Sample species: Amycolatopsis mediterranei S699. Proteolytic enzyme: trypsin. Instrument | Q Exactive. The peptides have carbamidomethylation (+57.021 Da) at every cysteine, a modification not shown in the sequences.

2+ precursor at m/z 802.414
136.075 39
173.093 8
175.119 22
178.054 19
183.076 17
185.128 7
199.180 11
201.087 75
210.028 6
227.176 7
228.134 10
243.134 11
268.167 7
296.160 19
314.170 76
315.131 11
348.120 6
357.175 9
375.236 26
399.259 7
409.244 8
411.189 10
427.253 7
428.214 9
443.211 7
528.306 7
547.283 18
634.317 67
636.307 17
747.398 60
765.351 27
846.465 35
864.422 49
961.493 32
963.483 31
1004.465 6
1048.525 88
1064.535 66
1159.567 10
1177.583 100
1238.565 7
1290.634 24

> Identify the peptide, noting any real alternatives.
EALLESDVISGDLSR
Conf.: 0.99

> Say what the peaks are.
  173.093 a2
  175.119 y1
  183.076 b2-H2O
  185.128 int(AL)
  199.180 int(LL-CO)
  201.087 b2
  227.176 int(LL)
  243.134 int(LE)
  296.160 b3-H2O
  314.170 b3
  375.236 y3
  399.259 a4
  409.244 b4-H2O
  427.253 b4
  547.283 y5
  634.317 y6
  747.398 y7
  846.465 y8
  961.493 y9
  1048.525 y10
  1159.567 y11-H2O
Likely interfering peptide: LNEALTVVEAGGFER (2+, m/z 802.92): b2 228.134, b3 357.175, b4 428.214, y6 636.307, y7 765.351, y8 864.422, y9 963.483, y10 1064.535